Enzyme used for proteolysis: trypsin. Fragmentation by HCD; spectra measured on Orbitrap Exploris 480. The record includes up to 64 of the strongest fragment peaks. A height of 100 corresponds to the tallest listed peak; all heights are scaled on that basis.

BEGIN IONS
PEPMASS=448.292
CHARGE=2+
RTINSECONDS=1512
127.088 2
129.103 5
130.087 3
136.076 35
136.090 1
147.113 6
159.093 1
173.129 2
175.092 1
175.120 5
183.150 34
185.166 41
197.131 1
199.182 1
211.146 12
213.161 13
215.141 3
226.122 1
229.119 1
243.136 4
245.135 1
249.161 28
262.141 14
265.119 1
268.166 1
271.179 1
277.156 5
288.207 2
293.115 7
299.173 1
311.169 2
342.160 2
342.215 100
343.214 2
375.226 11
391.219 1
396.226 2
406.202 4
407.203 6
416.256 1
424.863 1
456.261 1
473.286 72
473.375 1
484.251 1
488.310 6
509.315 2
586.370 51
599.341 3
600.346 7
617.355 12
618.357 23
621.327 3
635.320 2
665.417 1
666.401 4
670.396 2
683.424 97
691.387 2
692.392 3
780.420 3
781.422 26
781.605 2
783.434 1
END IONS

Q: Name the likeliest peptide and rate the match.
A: LVPLGQLR [99%]

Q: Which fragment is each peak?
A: y1 175.120, int. PL-CO 183.150, a2 185.166, int. VP 197.131, int. PL 211.146, b2 213.161, int. PLG 268.166, y2-NH3 271.179, y2 288.207, int. LGQ 299.173, y6 2+ 342.215, int. PLGQ 396.226, y4-NH3 456.261, y4 473.286, y5 586.370, y6-NH3 666.401, y6 683.424
Further peaks fit a co-eluting peptide: LYEILDK, charge 2, m/z 447.26; its peaks: y1 147.113, y2 262.141, b2 277.156, y3 375.226, b3 406.202, y4 488.310, y5 617.355, y6 780.420